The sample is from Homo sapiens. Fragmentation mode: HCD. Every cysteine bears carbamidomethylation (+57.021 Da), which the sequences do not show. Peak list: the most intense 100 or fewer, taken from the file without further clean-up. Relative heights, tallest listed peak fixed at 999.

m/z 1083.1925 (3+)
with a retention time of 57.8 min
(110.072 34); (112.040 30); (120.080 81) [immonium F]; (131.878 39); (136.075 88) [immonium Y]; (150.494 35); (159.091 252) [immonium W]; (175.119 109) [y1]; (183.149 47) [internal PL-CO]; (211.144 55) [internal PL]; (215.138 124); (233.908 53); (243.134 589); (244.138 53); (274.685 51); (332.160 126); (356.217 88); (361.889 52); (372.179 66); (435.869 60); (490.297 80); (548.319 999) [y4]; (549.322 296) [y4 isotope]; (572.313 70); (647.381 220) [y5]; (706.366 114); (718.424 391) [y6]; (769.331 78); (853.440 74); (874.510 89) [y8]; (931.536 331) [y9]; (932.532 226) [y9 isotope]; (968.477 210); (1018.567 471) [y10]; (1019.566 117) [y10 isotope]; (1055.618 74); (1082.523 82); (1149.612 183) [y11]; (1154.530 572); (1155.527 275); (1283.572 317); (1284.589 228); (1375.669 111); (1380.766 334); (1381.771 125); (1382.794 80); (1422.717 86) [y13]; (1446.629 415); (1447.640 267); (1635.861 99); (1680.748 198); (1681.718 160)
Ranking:
- [Acetyl]-SFLCANDASYVVAQWASWMSGGVAVPLYR, probability 90%
Modified residues: acetylation on the N-terminus | Elemental formula: C148H215N37O42S2 | Mass error: +8.9 ppm | Bond coverage: 9 of 28 | Protein's organism: Homo sapiens | Measured neutral mass: 3246.556 Da | Order not shown by the fragments: S1-A16, S17-W18, G22-V23, P26-Y28